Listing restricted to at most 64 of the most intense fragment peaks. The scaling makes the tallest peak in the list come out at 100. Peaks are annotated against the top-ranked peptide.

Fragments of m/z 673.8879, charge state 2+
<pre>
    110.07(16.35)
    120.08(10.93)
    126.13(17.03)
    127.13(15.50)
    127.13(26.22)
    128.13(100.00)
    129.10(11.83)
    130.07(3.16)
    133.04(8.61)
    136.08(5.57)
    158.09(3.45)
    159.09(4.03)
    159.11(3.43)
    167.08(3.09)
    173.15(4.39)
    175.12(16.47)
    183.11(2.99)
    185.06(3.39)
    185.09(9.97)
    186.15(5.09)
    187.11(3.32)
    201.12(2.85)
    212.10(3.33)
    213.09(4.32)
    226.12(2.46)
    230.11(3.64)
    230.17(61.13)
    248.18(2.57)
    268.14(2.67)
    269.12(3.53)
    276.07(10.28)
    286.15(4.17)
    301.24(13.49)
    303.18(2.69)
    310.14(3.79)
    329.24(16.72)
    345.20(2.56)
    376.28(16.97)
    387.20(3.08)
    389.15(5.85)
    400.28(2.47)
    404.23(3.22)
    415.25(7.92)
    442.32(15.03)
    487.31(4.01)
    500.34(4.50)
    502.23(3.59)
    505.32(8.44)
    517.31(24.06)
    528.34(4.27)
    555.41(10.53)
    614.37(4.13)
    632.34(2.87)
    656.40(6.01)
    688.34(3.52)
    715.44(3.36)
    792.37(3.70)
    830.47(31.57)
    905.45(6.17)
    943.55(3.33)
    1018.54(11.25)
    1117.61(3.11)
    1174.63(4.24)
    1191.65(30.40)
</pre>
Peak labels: 830.47 = b(7), 517.31 = y(4), 175.12 = y(1), 133.04 = imm(C(cam)), 286.15 = y(2)-NH3, 158.09 = y(1)-NH3, 943.55 = b(8), 404.23 = y(3), 387.20 = y(3)-NH3, 303.18 = y(2)
Plausible peptides:
- KSLKGC[Carbamidomethyl]RITQR	99%
Molecular formula: C55H103N21O16S
Calculated monoisotopic mass: 1345.7612 Da
Share of listed intensity explained: 16%
Neutral mass: 1345.761 Da
Order not shown by the fragments: K1-R7

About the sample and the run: The sample was sourced from Mus musculus. Sample details: strain: C57BL/6J; material: pancreatic islets.